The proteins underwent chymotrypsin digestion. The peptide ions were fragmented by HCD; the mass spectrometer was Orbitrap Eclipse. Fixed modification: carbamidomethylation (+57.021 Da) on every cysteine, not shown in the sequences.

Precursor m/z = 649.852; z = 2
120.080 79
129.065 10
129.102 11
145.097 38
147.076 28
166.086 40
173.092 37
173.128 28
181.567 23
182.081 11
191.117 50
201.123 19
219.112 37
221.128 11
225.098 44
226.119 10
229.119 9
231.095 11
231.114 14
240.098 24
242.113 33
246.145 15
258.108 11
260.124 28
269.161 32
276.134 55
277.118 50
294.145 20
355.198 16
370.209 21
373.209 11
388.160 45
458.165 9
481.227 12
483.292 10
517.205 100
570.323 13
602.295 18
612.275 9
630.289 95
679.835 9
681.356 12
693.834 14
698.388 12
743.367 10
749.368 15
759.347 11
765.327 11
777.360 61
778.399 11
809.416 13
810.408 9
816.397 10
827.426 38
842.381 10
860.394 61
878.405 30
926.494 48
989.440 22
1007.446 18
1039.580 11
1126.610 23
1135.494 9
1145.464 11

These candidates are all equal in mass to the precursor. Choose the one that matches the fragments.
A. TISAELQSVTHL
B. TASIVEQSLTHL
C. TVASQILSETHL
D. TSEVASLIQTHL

Answer B: TASIVEQSLTHL. Matching b and y ions: 4 for A, 12 for B, 3 for C and 2 for D.

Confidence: 99%
Assignments:
145.097 a2
173.092 b2
242.113 b3-H2O
260.124 b3
269.161 y2
355.198 b4-H2O
370.209 y3
373.209 b4
483.292 y4
570.323 y5
681.356 y6-NH3
698.388 y6
809.416 y7-H2O
827.426 y7
926.494 y8
1039.580 y9
1126.610 y10
Probable second peptide in the scan: SHYEIFTEQF (2+), giving y1 166.086, b2 225.098, y2 294.145, b3 388.160, b4 517.205, b5 630.289, b6 777.360, b7 878.405, b8 1007.446